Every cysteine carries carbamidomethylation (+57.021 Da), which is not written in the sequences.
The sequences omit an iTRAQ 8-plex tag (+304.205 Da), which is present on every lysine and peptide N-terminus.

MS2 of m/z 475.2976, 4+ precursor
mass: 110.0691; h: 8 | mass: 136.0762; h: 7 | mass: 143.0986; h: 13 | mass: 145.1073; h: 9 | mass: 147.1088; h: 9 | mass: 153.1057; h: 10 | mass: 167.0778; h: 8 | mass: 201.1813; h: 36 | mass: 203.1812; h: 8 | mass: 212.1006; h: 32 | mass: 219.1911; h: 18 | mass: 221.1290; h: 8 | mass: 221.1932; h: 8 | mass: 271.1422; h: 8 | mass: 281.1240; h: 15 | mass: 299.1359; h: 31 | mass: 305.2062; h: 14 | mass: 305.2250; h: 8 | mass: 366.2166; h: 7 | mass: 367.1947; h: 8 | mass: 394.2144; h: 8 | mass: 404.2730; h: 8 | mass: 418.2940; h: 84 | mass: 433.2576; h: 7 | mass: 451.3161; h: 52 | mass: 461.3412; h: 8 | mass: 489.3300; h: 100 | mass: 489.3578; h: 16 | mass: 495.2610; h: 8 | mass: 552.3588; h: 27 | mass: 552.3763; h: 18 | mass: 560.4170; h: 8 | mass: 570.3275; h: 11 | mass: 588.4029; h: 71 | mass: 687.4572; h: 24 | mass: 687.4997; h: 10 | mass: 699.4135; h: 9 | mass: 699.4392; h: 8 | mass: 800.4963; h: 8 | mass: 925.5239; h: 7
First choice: IAVVPNSLTFTK
How sure: 0.99
Alternatives: none
Modifications: only the fixed ones
Precursor mass error: +6.0 ppm
Backbone bonds with an ion: 8 of 11
Source protein: Subtilisin-like protease (Ahy_B04g073487, A0A444ZQI7)
Taxon: Arachis hypogaea
Measured neutral mass: 1897.161 Da
Marked peaks:
| m/z | ion |
|---|---|
| 212.1006 | int(PN) |
| 281.1240 | int(PNS-H2O) |
| 299.1359 | int(PNS) |
| 418.2940 | b1 |
| 451.3161 | y1 |
| 461.3412 | a2 |
| 489.3300 | b2 |
| 552.3588 | y2 |
| 560.4170 | a3 |
| 588.4029 | b3 |
| 687.4572 | b4 |
| 699.4392 | y3 |
| 800.4963 | y4 |

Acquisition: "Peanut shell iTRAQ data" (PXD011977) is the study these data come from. Origin (species): Arachis hypogaea. Sample details: run type: fraction series; material: shell; extract: high-pH reversed-phase peptide fraction; itraq channels: mixed treatment conditions. The proteins were cleaved with trypsin. The data come from TripleTOF 5600.